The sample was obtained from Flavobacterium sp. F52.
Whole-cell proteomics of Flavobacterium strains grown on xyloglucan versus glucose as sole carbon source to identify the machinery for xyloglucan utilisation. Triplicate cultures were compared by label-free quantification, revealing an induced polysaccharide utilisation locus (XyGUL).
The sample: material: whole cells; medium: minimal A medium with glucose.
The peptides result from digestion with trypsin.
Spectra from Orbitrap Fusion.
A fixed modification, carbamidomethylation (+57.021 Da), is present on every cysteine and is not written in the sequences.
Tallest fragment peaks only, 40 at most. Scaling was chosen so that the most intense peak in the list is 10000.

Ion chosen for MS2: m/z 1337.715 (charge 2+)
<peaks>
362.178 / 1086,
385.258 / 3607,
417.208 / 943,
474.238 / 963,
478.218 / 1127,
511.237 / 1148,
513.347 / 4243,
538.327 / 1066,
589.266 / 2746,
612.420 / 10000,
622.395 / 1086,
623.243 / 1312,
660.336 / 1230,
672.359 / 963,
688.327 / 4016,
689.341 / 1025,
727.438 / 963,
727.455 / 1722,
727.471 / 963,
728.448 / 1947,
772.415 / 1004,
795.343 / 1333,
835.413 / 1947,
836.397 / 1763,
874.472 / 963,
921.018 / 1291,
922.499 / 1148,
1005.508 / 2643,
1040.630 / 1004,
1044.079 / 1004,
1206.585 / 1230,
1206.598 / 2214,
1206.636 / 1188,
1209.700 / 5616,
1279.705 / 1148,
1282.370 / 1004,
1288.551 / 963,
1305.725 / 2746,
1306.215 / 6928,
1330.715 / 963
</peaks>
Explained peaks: 385.258 -> y3+, 474.238 -> b5+, 513.347 -> y4+, 589.266 -> b6+, 612.420 -> y5+, 660.336 -> a7+, 688.327 -> b7+, 727.438 -> y6+, 835.413 -> b8+, 1005.508 -> b10+, 1209.700 -> y11+, 1305.725 -> precursor-CH4SO++
Call: GGM[+15.9949]IVDVFGIEAFLPGSQIDVKPIR (90%)
Modified residues: oxidation on M3
Theoretical neutral mass: 2673.4200 Da
Share of listed intensity explained: 51%
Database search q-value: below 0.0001
Residues whose order the peaks leave open: G1-V5, G9-I10, E11-L14, P15-I19, P23-R25